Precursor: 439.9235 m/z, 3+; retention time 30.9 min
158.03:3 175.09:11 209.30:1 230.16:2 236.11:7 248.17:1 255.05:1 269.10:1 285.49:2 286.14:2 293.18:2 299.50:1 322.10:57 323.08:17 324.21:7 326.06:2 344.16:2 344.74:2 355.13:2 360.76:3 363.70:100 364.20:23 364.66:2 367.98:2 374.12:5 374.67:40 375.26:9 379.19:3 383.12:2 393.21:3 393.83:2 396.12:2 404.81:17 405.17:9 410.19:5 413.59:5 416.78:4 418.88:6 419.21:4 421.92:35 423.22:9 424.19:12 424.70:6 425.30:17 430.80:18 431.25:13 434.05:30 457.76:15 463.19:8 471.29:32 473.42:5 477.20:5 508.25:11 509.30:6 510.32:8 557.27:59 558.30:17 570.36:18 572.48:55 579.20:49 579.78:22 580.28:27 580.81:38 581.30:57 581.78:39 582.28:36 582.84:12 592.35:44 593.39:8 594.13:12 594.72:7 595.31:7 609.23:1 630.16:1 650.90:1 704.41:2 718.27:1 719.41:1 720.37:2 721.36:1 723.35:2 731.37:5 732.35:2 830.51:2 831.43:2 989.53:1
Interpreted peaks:
mz,ion
175.09,y1
374.12,y3
471.29,y4
236.11,y4^2+
570.36,y5
363.70,y6^2+
477.20,b2
592.35,b3
374.67,b4^2+
424.19,b5^2+
508.25,b7^2+
572.48,b8^2+
434.05,parent-18^3+
593.39,b3 13C
Peptide: (tmtpro)-TADRVPAQR, 99%
Mods: a TMTpro tag on the N-terminus; Molecular formula: C49[13C]7H97N17[15N]2O17; Matched intensity: 33%; Cleavages seen: 7 of 8; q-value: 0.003; Protein match: Cyclic dehypoxanthine futalosine synthase (mqnC, A0A291QE57); Protein's organism: Streptomyces formicae

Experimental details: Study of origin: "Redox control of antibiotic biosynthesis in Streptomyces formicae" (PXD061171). In terms of species, the sample is from Streptomyces formicae. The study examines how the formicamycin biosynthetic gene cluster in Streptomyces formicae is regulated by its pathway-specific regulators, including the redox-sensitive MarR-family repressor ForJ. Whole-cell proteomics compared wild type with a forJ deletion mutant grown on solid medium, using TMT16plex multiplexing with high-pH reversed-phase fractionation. The proteins were cleaved with trypsin. Acquisition details: instrument Orbitrap Eclipse, fragmentation CID. Fragments were measured at unit resolution, so match them within 0.5 m/z.